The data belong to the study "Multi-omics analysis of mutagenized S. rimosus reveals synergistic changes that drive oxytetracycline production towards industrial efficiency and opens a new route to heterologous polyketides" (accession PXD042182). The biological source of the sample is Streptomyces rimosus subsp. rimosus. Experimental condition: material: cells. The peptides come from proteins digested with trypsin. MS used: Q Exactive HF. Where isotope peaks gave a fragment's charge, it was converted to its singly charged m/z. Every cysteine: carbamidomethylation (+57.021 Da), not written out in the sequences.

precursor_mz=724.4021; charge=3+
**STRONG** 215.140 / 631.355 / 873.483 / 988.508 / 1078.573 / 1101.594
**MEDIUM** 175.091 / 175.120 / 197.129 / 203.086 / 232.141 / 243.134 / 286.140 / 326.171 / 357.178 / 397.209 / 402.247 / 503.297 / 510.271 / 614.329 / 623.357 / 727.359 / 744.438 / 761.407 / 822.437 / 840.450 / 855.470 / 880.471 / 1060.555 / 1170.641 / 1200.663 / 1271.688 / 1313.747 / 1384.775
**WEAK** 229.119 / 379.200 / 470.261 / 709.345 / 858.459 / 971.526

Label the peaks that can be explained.
m/z 175.120: y(1) +R
m/z 232.141: y(2) +G
m/z 402.247: y(4) +GI
m/z 503.297: y(5) +T
m/z 631.355: y(6) +Q
m/z 744.438: y(7) +I
m/z 873.483: y(8) +E
m/z 988.508: y(9) +D
m/z 1101.594: y(10) +L
m/z 1200.663: y(11) +V
m/z 1313.747: y(12) +L
m/z 243.134: b(2) +EI
m/z 858.459: b(9)
m/z 614.329: y(6)-NH3
m/z 855.470: y(8)-H2O
m/z 326.171: b(3)-H2O
m/z 397.209: b(4)-H2O
m/z 727.359: b(8)-H2O
m/z 840.450: b(9)-H2O
m/z 215.140: a(2)
m/z 229.119: internal LD

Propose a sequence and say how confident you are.
- EITAATGTLLVLDEIQTGIGR (confidence 0.99)

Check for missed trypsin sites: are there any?
Missed cleavages: none.

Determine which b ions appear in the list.
b2 and b9.